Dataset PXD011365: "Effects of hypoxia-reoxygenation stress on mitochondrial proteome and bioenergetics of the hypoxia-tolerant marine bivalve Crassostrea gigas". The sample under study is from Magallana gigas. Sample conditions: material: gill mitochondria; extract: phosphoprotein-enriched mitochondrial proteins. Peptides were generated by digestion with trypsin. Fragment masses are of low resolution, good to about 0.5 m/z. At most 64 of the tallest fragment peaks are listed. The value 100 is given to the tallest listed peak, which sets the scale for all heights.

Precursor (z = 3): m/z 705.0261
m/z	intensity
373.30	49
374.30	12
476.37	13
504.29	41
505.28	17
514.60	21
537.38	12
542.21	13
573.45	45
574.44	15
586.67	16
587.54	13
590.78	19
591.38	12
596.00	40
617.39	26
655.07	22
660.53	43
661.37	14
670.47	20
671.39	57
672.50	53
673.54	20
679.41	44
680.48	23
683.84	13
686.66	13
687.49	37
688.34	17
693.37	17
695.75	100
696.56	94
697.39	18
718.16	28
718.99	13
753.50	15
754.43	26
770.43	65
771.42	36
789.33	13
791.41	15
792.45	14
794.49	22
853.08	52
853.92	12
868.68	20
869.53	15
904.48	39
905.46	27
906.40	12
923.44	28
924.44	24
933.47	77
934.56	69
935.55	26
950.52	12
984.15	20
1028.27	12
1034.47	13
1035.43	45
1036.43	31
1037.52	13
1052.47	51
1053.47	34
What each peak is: 537.38 [y4+] | 679.41 [y6+] | 794.49 [y7+] | 923.44 [y8+] | 1052.47 [y9+] | 590.78 [y10++] | 950.52 [y17++] | 542.21 [b6+] | 671.39 [b7+] | 770.43 [b8+] | 933.47 [b9+] | 596.00 [b11++] | 660.53 [b12++] | 718.16 [b13++] | 753.50 [b14++] | 853.08 [b16++] | 984.15 [b18++] | 680.48 [y6+ isotope] | 771.42 [b8+ isotope] | 1053.47 [y9+ isotope]
Candidate: RGAVSAEVYKEEDAAQYVK
Assignment confidence: secure, 99%
Calculated mass: 2112.0487 Da | Error: +3.7 ppm | Explained intensity: 37% | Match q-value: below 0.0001